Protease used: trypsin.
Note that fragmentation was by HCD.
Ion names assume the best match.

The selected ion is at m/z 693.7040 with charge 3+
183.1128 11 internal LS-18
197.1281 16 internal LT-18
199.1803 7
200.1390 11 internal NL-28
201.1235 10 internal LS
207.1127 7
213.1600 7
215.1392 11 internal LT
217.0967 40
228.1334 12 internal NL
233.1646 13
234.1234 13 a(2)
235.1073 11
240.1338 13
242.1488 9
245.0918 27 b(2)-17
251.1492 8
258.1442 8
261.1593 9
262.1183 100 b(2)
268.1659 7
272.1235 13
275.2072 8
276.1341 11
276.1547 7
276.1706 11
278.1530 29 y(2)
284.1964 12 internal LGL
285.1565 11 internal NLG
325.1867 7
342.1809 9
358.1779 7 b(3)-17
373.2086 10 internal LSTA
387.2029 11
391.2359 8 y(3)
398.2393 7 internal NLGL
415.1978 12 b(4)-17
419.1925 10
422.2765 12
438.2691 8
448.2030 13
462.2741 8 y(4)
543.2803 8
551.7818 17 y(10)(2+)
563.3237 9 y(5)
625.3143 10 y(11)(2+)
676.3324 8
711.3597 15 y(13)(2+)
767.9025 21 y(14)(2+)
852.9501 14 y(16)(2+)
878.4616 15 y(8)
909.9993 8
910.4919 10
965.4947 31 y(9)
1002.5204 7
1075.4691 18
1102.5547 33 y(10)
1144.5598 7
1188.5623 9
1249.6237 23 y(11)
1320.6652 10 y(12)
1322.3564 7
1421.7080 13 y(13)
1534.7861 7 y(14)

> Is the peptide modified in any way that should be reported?
None to report.

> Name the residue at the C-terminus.
That is lysine (K).

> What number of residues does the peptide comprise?
Its length is 19 residues.

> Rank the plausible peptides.
1. FNLGLLTAFHSDLSTALMK (confidence 99%)

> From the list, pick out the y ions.
y2, y3, y4, y5, y8, y9, y10, y11, y12, y13, y14 and y16.

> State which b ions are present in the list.
b2.

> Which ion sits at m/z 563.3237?
The peak at m/z 563.3237 is y(5): the last 5 residues (TALMK), charge 1+.